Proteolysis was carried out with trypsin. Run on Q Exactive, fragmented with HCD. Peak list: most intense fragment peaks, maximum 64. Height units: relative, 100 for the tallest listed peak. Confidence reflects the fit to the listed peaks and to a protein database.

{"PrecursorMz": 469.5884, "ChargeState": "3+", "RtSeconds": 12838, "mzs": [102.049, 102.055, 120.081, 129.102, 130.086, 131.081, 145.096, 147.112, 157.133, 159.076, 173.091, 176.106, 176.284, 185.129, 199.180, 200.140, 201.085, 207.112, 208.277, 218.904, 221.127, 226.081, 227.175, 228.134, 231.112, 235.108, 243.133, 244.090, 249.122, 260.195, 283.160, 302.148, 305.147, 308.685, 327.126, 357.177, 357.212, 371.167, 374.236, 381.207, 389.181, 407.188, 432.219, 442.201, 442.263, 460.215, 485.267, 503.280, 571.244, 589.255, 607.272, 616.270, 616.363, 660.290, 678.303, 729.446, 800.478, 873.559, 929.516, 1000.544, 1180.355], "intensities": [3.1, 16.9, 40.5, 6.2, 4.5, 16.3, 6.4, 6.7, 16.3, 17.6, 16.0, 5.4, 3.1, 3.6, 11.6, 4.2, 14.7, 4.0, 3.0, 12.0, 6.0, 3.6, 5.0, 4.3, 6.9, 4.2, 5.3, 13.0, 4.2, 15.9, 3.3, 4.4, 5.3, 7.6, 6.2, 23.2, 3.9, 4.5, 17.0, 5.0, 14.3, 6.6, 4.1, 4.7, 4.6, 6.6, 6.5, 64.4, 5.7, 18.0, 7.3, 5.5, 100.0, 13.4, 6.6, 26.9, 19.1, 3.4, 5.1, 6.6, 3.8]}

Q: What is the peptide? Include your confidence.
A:
- ASFTAEALLENLK | 99%

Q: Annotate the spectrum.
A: 102.06 = Imm-E; 120.08 = Imm-F; 129.10 = y1-H2O; 130.09 = y1-NH3; 131.08 = a2; 145.10 = int. TA-CO; 147.11 = y1; 157.13 = int. AL-CO; 159.08 = b2; 173.09 = int. TA; 185.13 = int. AL; 199.18 = int. LL-CO; 200.14 = int. NL-CO; 201.09 = int. AE; 207.11 = int. SF-CO; 221.13 = int. FT-CO; 226.08 = int. EN-H2O; 227.18 = int. LL; 228.13 = int. NL; 231.11 = int. FT-H2O; 235.11 = int. SF; 243.13 = int. LE; 244.09 = int. EN; 249.12 = int. FT; 260.20 = y2; 308.69 = y5^2; 357.18 = int. LEN; 357.21 = y3-NH3; 374.24 = y3; 389.18 = b4-H2O; 407.19 = b4; 460.22 = b5-H2O; 485.27 = y4-H2O; 503.28 = y4; 589.26 = b6-H2O; 607.27 = b6; 616.36 = y5; 660.29 = b7-H2O; 678.30 = b7; 729.45 = y6; 800.48 = y7; 929.52 = y8